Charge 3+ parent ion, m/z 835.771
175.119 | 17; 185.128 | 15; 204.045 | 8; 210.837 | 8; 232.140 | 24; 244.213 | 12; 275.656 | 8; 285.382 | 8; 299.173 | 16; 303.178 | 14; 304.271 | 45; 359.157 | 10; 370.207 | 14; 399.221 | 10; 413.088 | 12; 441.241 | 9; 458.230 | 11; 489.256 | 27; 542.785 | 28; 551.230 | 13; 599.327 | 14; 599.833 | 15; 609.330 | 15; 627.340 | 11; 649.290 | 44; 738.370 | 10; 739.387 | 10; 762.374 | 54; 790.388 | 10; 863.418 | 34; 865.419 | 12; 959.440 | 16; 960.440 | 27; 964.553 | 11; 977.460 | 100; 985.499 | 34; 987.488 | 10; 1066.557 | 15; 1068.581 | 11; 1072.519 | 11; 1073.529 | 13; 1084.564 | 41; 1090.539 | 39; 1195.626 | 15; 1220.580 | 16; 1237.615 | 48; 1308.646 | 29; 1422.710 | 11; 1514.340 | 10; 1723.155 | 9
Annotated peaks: 175.12: y1, 185.13: b2, 232.14: y2, 299.17: internal-LGQ, 303.18: y3, 359.16: internal-TAAD, 370.21: b4, 399.22: internal-ADVL, 441.24: b5, 489.26: y4, 609.33: b7-H2O, 627.34: b7, 649.29: y5, 762.37: y6, 863.42: y7, 959.44: y8-H2O, 960.44: y8-NH3, 977.46: y8, 985.50: b11, 1066.56: b12-H2O, 1072.52: y9-H2O, 1073.53: y9-NH3, 1084.56: b12, 1090.54: y9, 1220.58: y10-NH3, 1237.62: y10, 1308.65: y11
Candidate: ALGQASVTAADVLAFLNTIC[Carbamidomethyl]WAGR (prob. 0.99)
PTMs: carbamidomethylation on C20
Backbone bonds with an ion: 17 of 23
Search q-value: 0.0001
Neutral mass: 2504.291 Da

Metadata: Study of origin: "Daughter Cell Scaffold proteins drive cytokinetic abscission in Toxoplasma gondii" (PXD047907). organism=Toxoplasma gondii GT1. Conditions of this sample: material: tachyzoites. Digestion: trypsin. The instrument was Q Exactive.